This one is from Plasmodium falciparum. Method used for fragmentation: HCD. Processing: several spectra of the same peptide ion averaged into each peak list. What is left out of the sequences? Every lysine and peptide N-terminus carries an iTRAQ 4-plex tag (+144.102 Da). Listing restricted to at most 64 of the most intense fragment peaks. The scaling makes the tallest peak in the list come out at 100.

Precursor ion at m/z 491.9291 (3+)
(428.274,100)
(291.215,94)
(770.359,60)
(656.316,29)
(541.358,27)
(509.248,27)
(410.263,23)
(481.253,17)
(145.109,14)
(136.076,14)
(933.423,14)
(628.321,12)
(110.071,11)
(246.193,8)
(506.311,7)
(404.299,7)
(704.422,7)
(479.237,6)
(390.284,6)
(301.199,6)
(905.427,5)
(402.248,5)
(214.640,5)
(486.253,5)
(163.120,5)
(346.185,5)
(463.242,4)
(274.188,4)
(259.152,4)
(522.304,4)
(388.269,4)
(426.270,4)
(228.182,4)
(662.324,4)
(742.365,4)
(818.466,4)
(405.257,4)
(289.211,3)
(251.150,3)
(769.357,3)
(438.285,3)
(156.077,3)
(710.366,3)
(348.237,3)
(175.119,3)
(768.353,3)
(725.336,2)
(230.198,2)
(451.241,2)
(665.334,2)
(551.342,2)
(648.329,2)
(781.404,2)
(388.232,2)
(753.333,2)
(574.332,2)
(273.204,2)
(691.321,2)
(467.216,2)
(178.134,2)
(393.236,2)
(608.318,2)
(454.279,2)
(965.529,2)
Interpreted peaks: 291.215 (y1 +K) | 428.274 (y2 +H) | 214.640 (y2^2) | 541.358 (y3 +L) | 704.422 (y4 +Y) | 818.466 (y5 +N) | 965.529 (y6 +F) | 608.318 (y8^2 +SY) | 259.152 (b1 +N) | 346.185 (b2 +S) | 509.248 (b3 +Y) | 656.316 (b4 +F) | 770.359 (b5 +N) | 933.423 (b6 +Y) | 273.204 (y1-H2O) | 274.188 (y1-NH3) | 410.263 (y2-H2O) | 753.333 (b5-NH3) | 481.253 (a3) | 628.321 (a4) | 742.365 (a5) | 905.427 (a6) | 486.253 (precursor-NH3^3) | 251.150 (internal-LH) | 110.071 (H immonium) | 136.076 (Y immonium) | 145.109 (whole tag)
Peptide: NSYFNYLHK
Assignment confidence: 99%
Mods: only the fixed ones; Molecular formula: C64[13C]6H100N16[15N]2O17; Theoretical neutral mass: 1472.7656 Da